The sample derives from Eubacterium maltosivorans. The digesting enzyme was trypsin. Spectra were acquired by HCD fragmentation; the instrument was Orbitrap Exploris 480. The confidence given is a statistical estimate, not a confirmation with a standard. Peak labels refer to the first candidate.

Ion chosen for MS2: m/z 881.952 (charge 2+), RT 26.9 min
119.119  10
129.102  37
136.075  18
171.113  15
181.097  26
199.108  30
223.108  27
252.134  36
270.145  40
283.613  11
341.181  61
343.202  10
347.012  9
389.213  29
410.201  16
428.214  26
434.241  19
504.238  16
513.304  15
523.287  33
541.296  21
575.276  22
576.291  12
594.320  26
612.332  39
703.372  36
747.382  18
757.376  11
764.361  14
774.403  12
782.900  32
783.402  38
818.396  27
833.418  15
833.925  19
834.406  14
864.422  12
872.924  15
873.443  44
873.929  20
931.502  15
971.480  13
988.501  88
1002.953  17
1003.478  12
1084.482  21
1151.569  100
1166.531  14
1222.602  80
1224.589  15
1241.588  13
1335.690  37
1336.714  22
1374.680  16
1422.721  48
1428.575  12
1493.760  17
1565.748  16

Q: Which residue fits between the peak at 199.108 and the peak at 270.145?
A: The residue matching the gap of 71.037 is alanine (A), residue mass 71.037.

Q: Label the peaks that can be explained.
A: 129.102 -> y1-H2O+ | 136.075 -> imm(Y) | 171.113 -> a2+ | 181.097 -> b2-H2O+ | 199.108 -> b2+ | 252.134 -> b3-H2O+ | 270.145 -> b3+ | 341.181 -> b4+ | 389.213 -> y3+ | 410.201 -> b5-H2O+ | 428.214 -> b5+ | 504.238 -> y4+ | 513.304 -> a6+ | 523.287 -> b6-H2O+ | 541.296 -> b6+ | 575.276 -> y5+ | 576.291 -> y10++ | 594.320 -> b7-H2O+ | 612.332 -> b7+ | 703.372 -> y6+ | 747.382 -> y14++ | 757.376 -> b8-H2O+ | 782.900 -> y15++ | 783.402 -> y15++ M+1 | 818.396 -> y7+ | 833.418 -> y16++ | 833.925 -> y16++ M+1 | 873.443 -> prec-NH3++ | 971.480 -> y9-NH3+ | 988.501 -> y9+ | 1151.569 -> y10+ | 1222.602 -> y11+ | 1335.690 -> y12+ | 1374.680 -> b14+ | 1422.721 -> y13+ | 1493.760 -> y14+

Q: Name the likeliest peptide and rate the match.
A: PTAASLAYGLDKADNQK 99%

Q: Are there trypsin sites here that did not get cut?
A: Yes, 1: after K12.

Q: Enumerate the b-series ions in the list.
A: b2, b3, b4, b5, b6, b7 and b14.

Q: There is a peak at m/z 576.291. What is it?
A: The signal at m/z 576.291 is annotated y10++: the last 10 residues (YGLDKADNQK), charge 2+.